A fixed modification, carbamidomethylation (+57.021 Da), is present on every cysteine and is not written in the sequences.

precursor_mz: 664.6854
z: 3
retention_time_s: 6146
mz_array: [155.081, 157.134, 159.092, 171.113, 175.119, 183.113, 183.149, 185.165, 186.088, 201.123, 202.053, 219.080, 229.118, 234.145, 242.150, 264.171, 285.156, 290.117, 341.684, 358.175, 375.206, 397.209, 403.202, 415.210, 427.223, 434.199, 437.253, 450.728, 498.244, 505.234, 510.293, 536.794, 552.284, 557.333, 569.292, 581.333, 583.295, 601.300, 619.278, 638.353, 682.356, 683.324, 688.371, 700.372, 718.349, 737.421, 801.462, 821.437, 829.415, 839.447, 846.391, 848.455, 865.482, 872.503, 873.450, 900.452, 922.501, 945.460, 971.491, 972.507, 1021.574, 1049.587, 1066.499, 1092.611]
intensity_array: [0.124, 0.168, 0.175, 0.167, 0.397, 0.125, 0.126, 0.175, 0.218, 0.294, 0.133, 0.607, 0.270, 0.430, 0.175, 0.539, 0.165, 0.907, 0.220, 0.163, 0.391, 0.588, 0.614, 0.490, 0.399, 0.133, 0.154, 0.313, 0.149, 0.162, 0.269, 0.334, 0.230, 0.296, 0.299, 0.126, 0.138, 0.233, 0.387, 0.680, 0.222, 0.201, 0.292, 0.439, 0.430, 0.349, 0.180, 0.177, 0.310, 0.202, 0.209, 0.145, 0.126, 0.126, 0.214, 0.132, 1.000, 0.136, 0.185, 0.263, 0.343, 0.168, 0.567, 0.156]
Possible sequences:
1) AM(+15.99)AIPTVEAAVGQVGAIYSK - 99%
Modified residues: oxidation on M2; Molecular formula: C88H146N22O28S; Theoretical neutral mass: 1991.0398 Da; Mass error: -2.7 ppm; Explained intensity: 57%; Bonds covered: 16 of 19; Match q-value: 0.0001
Identified fragments: b2-CH4SO = 155.081, AV internal = 171.113, TV-H2O internal = 183.113, GQ internal = 186.088, TV internal = 201.123, b2 = 219.080, VE internal = 229.118, y2 = 234.145, AAV internal = 242.150, VGQ internal = 285.156, b3 = 290.117, a4 = 375.206, y3 = 397.209, b4 = 403.202, PTVE internal = 427.223, y4 = 510.293, PTVEAA internal = 569.292, y5 = 581.333, b6-H2O = 583.295, b6 = 601.300, y6 = 638.353, b7-H2O = 682.356, b7 = 700.372, y7 = 737.421, b8 = 829.415, y8-NH3 = 848.455, y8 = 865.482, b9 = 900.452, y9 = 922.501, b10 = 971.491, y10 = 1021.574, y11 = 1092.611

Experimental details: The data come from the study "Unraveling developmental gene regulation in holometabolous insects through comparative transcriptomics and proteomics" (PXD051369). Taxonomy: Bombyx mori. Recorded for this sample: material: whole animal; time: egg, freshly laid (white); stage: egg. Protein cleavage by trypsin. Instrument: Orbitrap Exploris 480, HCD.